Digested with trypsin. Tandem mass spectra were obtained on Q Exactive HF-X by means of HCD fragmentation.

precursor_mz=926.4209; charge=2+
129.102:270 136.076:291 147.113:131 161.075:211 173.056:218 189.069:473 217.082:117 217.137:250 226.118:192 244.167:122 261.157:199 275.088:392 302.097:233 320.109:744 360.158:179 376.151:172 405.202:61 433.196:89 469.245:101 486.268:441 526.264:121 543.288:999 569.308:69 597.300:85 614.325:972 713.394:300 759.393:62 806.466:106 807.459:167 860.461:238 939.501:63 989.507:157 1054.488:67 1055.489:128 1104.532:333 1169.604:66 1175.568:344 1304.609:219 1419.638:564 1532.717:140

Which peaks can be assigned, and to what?
y1+ +K = 147.113, y2+ +N = 261.157, y4+ +PQ = 486.268, y5+ +G = 543.288, y6+ +A = 614.325, y7+ +V = 713.394, y8+ +F = 860.461, y9+ +E = 989.507, y10+ +D = 1104.532, y11+ +A = 1175.568, y12+ +E = 1304.609, y13+ +D = 1419.638, y14+ +I = 1532.717, b2+ +GM = 189.069, b3+ +M = 320.109, b4+ +I = 433.196, y1-H2O+ = 129.102, y4-NH3+ = 469.245, y5-NH3+ = 526.264, y6-NH3+ = 597.300, b3-H2O+ = 302.097, a2+ = 161.075, PQ internal = 226.118, MID internal = 360.158

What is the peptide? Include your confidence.
1) GMMIDEADEFVAGPQNK (firm, 99%)

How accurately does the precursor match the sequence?
Referenced to the computed m/z of 926.4162, the error is +5.1 ppm.

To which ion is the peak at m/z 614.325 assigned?
Identity of m/z 614.325: y6+ - the last 6 residues (AGPQNK), charge 1+.